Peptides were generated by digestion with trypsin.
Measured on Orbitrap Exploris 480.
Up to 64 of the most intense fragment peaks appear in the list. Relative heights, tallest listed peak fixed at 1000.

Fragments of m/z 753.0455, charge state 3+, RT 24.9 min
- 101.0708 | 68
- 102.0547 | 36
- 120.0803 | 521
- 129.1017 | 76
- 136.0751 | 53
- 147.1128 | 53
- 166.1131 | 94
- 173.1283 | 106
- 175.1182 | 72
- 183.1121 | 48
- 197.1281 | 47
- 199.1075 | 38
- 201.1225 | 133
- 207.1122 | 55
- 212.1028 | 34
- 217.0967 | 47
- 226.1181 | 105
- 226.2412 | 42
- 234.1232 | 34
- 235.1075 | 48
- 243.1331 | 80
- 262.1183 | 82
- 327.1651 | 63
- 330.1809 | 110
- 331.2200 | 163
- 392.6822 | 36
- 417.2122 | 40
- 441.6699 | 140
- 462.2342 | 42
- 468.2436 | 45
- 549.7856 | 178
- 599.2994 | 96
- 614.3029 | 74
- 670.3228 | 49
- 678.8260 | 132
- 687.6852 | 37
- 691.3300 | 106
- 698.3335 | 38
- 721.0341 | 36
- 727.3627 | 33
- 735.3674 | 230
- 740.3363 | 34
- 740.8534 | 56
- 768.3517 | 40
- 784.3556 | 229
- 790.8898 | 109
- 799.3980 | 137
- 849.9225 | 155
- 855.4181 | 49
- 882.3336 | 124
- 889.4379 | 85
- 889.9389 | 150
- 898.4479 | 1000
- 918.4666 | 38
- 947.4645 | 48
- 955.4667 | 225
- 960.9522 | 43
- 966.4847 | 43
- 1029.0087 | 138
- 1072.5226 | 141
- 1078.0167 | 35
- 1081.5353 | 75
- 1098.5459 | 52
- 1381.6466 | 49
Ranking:
1. LSFNPTQLEEPGSLGPSGDRR, probability 99%
Modified residues: none; Formula: C96H153N29O34; Calculated mass: 2256.1135 Da; Precursor mass error: +0.5 ppm; Bonds covered: 12 of 20; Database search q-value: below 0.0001; Precursor neutral mass: 2256.115 Da; Residues whose order the peaks leave open: P11-D19
Peak assignments:
898.4479 → y17^2+
120.0803 → F immonium
735.3674 → y14^2+
955.4667 → y18^2+
549.7856 → y11^2+
331.2200 → y2
849.9225 → y16^2+
889.9389 → y17-17^2+
1072.5226 → y20^2+
1029.0087 → y19^2+
799.3980 → y15^2+
201.1225 → b2
678.8260 → y13^2+
330.1809 → b3-18
790.8898 → y15-17^2+
173.1283 → a2
166.1131 → y2^2+
889.4379 → y17-18^2+
262.1183 → internal FN
243.1331 → y4-18^2+
1081.5353 → y11-17
614.3029 → y12^2+
175.1182 → y1
101.0708 → Q immonium
327.1651 → internal PTQ
207.1122 → internal SF-28
670.3228 → y6-17
183.1121 → b2-18
235.1075 → internal SF
217.0967 → internal SF-18
462.2342 → b4
199.1075 → internal PT
698.3335 → internal PTQLEE
102.0547 → E immonium
212.1028 → internal NP
234.1232 → internal FN-28